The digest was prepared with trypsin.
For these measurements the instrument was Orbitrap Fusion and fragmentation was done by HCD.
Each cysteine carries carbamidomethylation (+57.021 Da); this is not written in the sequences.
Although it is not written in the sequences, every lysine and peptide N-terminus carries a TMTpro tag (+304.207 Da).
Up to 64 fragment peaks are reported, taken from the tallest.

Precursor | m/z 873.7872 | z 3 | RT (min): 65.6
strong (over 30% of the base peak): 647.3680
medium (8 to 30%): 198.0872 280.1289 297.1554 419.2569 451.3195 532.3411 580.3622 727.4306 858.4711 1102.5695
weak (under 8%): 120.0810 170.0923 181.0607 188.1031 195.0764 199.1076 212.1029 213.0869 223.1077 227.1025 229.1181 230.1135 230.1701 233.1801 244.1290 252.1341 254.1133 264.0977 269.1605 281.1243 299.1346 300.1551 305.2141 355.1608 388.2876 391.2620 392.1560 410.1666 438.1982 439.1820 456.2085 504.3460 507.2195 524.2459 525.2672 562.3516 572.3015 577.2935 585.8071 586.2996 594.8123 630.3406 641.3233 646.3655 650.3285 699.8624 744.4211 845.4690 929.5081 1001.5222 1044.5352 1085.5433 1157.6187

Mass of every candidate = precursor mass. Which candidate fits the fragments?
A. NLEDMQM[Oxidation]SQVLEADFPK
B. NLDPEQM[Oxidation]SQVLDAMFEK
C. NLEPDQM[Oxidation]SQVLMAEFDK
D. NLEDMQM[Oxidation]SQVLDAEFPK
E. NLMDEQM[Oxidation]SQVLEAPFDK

NLDPEQM[Oxidation]SQVLDAMFEK, option B.

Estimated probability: 90%
Matched peaks: 120.0810 -> immonium F | 199.1076 -> int(PE-28) | 213.0869 -> int(DP) | 227.1025 -> int(PE) | 229.1181 -> int(LD) | 300.1551 -> int(LDA) | 305.2141 -> whole tag | 355.1608 -> int(PEQ) | 391.2620 -> a1 | 419.2569 -> b1 | 451.3195 -> y1 | 504.3460 -> a2 | 532.3411 -> b2 | 562.3516 -> y2-18 | 580.3622 -> y2 | 630.3406 -> b3-17 | 647.3680 -> b3 | 727.4306 -> y3 | 744.4211 -> b4 | 858.4711 -> y4 | 929.5081 -> y5 | 1001.5222 -> b6 | 1044.5352 -> y6 | 1157.6187 -> y7